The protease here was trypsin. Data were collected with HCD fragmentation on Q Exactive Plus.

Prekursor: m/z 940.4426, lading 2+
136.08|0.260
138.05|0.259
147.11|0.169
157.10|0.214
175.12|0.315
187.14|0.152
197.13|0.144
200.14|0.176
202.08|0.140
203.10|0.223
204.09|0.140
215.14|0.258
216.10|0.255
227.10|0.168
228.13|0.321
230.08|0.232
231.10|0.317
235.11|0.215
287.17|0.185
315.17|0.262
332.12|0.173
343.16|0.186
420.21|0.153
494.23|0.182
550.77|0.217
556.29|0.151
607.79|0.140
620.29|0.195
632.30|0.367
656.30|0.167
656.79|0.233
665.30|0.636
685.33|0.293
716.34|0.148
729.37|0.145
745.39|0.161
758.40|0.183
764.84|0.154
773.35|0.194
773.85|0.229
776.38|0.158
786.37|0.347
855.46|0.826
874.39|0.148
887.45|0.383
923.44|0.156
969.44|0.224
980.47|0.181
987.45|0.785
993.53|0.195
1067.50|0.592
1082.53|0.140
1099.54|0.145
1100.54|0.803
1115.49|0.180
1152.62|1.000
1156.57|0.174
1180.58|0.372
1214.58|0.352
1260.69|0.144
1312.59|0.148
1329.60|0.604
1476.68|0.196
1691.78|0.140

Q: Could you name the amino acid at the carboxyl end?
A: A (alanine).

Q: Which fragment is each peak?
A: 187.14 a2; 197.13 b2-H2O; 215.14 b2; 216.10 int SAG; 228.13 y3-H2O; 315.17 int SNI; 343.16 int IND; 494.23 b9^2; 550.77 b10^2; 556.29 b5; 607.79 b11^2; 656.30 b12-H2O^2; 656.79 b12-NH3^2; 665.30 b12^2; 685.33 b6; 773.35 b14-H2O^2; 773.85 b14-NH3^2; 786.37 b7; 969.44 b9-H2O; 987.45 b9; 1082.53 b10-H2O; 1100.54 b10; 1214.58 b11; 1312.59 b12-NH3; 1329.60 b12; 1476.68 b13; 1691.78 b16

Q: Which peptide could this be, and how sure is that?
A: LTGFHETSNINDFSAGVA
Certainty: 99%